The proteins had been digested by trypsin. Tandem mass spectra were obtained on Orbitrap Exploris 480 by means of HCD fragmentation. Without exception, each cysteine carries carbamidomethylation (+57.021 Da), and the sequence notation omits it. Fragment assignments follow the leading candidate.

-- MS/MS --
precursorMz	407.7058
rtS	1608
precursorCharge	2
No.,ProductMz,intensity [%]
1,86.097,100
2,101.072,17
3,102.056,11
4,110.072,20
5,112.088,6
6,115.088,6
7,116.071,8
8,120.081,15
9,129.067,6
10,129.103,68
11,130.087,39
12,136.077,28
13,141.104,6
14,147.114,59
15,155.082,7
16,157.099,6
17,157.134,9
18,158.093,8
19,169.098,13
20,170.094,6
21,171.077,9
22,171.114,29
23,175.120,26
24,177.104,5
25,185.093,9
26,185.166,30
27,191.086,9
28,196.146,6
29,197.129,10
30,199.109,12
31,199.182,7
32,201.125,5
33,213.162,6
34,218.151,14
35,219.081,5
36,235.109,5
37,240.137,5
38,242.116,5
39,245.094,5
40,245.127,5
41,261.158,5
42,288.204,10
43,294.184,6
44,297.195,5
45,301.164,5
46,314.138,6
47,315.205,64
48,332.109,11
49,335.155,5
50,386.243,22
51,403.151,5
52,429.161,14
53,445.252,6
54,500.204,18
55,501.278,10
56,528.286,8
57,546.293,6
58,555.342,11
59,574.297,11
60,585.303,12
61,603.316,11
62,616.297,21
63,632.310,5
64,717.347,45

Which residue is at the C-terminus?
Lysine, written K.

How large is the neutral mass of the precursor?
With 1.00728 as the proton mass, (m/z − 1.00728) × 2 = 813.397 Da.

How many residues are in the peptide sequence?
It has 8 residues.

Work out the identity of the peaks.
147.114 [y1 +K]; 218.151 [y2 +A]; 315.205 [y3 +P]; 386.243 [y4 +A]; 616.297 [y6 +DD]; 717.347 [y7 +T]; 199.109 [b2 +PT]; 314.138 [b3 +D]; 429.161 [b4 +D]; 500.204 [b5 +A]; 129.103 [y1-H2O]; 130.087 [y1-NH3]; 201.125 [y2-NH3]; 297.195 [y3-H2O]; 171.114 [a2]; 240.137 [int APA]; 332.109 [int TDD]; 403.151 [int TDDA]

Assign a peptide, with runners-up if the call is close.
PTDDAPAK [probable]